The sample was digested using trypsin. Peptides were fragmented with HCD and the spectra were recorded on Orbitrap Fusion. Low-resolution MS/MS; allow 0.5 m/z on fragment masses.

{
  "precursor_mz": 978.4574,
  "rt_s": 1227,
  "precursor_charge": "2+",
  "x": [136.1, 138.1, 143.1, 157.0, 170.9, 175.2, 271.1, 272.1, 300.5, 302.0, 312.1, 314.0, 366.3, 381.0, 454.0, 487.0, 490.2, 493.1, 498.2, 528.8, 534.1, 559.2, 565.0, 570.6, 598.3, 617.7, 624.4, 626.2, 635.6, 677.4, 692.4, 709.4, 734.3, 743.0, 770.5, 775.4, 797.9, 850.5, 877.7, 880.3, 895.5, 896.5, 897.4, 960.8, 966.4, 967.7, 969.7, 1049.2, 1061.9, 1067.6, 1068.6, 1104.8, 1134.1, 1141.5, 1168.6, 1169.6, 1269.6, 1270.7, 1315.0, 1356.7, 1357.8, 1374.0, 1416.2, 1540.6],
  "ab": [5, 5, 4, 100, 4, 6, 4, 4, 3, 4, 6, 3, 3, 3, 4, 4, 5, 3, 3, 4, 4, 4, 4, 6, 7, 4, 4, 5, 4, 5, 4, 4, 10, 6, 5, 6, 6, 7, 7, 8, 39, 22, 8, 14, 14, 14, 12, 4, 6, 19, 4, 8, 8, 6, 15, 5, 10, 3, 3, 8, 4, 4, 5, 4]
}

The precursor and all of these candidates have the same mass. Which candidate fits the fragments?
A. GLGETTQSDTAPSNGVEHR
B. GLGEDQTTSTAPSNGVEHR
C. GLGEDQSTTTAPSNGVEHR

Answer C: GLGEDQSTTTAPSNGVEHR. The number of matched b and y ions is 13 for A, 12 for B and 15 for C.

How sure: near certain
Annotated peaks: y1 +R at 175.2; y2 +H at 312.1; y8 at 895.5; y9 +A at 966.4; y10 +T at 1067.6; y11 +T at 1168.6; y12 +T at 1269.6; y13 +S at 1356.7; y14^2 +Q at 743.0; y1-H2O at 157.0; b12-NH3 at 1141.5; a2 at 143.1; y14-H2O^2 or y14-NH3^2 at 734.3; precursor-H2O^2 at 969.7; y8 iso1 at 896.5; y10 iso1 at 1068.6; y11 iso1 at 1169.6; y12 iso1 at 1270.7; y13 iso1 at 1357.8